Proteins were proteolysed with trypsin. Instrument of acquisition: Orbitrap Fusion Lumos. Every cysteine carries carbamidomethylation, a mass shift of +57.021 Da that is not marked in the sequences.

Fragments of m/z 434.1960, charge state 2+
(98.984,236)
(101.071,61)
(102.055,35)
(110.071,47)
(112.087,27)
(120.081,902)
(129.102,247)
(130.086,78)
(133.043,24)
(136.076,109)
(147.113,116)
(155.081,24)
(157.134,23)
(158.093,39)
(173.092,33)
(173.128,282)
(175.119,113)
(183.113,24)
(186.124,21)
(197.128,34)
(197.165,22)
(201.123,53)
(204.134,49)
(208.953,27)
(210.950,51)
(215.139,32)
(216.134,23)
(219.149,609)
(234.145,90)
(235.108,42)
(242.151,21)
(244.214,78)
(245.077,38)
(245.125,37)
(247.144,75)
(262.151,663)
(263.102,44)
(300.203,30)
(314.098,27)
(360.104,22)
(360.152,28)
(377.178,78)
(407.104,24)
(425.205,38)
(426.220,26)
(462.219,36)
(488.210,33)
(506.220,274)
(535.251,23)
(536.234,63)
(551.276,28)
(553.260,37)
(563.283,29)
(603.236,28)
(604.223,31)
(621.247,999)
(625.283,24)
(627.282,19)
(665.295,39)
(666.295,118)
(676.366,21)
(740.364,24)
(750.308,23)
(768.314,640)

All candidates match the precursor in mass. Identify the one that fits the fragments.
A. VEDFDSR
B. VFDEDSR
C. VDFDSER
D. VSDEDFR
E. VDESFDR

The answer is B, VFDEDSR. Count the b and y ions that match: 4 for A, 7 for B, 3 for C, 2 for D and 2 for E.

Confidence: near certain
Labelled peaks:
- 175.119: y1+
- 262.151: y2+
- 377.178: y3+
- 506.220: y4+
- 621.247: y5+
- 768.314: y6+
- 247.144: b2+
- 158.093: y1-NH3+
- 245.125: y2-NH3+
- 360.152: y3-NH3+
- 488.210: y4-H2O+
- 603.236: y5-H2O+
- 604.223: y5-NH3+
- 750.308: y6-H2O+
- 219.149: a2+
- 235.108: internal FD-CO
- 245.077: internal DE
- 263.102: internal FD
- 360.104: internal DED
- 102.055: immonium E
- 112.087: immonium R-NH3
- 120.081: immonium F